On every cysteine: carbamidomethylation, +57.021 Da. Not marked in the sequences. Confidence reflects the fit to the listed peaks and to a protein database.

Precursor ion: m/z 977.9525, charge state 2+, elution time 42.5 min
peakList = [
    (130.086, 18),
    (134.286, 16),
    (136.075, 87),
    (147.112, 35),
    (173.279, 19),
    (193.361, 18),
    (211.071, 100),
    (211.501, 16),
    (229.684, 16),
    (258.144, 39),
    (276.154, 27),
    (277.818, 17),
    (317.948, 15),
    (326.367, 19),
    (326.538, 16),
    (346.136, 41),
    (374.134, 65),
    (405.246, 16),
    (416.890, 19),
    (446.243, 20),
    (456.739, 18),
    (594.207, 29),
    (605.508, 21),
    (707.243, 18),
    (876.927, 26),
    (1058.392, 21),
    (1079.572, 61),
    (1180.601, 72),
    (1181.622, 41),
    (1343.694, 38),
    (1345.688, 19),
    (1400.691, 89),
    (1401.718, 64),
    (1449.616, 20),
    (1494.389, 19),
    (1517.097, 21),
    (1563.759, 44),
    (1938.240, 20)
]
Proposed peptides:
* (ac)-EGYYGYTGAFRCLVEK (prob. 90%)
Modifications: acetylation on the N-terminus
Mass error: -1.4 ppm
Explained intensity: 55%
Cleavages seen: 7 of 15
Protein's organism: Homo sapiens
Neutral mass: 1953.890 Da
Order not shown by the fragments: E1-Y3, G8-V14
Fragment ions: 147.112 [y1] | 276.154 [y2] | 1079.572 [y9] | 1180.601 [y10] | 1343.694 [y11] | 1400.691 [y12] | 1563.759 [y13] | 130.086 [y1-17] | 258.144 [y2-18] | 211.071 [b2-18] | 374.134 [b3-18] | 1449.616 [b12-18] | 136.075 [Y immonium]

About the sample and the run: Species sampled: Homo sapiens. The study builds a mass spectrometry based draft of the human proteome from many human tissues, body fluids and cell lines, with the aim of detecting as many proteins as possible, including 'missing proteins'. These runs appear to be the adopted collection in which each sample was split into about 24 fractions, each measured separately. The digesting enzyme was trypsin. The fragmentation method was HCD.